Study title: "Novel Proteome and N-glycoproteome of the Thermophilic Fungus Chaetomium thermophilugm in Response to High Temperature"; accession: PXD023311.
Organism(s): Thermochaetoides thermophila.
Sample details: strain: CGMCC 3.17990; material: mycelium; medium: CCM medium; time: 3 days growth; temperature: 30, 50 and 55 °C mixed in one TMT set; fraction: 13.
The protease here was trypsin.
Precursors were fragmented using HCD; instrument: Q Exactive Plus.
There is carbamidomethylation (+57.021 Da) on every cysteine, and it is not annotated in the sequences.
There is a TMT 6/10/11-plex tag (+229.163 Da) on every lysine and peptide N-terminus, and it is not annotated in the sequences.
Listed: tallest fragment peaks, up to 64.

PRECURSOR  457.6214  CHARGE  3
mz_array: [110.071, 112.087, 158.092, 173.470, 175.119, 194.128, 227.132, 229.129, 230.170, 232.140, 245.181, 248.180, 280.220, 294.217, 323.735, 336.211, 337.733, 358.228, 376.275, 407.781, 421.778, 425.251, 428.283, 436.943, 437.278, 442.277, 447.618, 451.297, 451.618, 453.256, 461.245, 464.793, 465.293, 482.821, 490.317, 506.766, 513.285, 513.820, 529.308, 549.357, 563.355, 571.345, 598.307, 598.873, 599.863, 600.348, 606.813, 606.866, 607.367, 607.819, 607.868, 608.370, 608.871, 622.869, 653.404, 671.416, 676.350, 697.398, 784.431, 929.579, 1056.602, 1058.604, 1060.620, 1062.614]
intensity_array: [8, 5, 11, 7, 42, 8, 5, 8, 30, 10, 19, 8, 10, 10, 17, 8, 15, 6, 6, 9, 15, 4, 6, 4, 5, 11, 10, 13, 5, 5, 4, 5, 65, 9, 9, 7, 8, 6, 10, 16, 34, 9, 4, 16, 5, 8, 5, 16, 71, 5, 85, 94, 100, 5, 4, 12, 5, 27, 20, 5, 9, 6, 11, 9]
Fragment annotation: y1 (175.12), y4 (442.28), y5 (529.31), y6 (600.35), y7 (697.40), y8 (784.43), b1++ (294.22), b2++ (337.73), b4++ (421.78), b5 (929.58), b5++ (465.29), b6++ (513.82), b7++ (563.36), b8++ (598.87), y1-NH3 (158.09), y2-NH3 (229.13), y4-NH3 (425.25), precursor-H2O+++ (451.62), imm(R-NH3) (112.09), intact tag (230.17)
Peptide candidates:
  KSPASPVAR (0.99)
Mods: only the fixed ones | Chemical formula: C55[13C]8H109N15[15N]2O16 | Calculated mass: 1369.8447 Da | Precursor error: -1.7 ppm | From protein: Uncharacterized protein (CTHT_0057340, G0SCI4) | Precursor neutral mass: 1369.842 Da | Residues the ladder does not order: none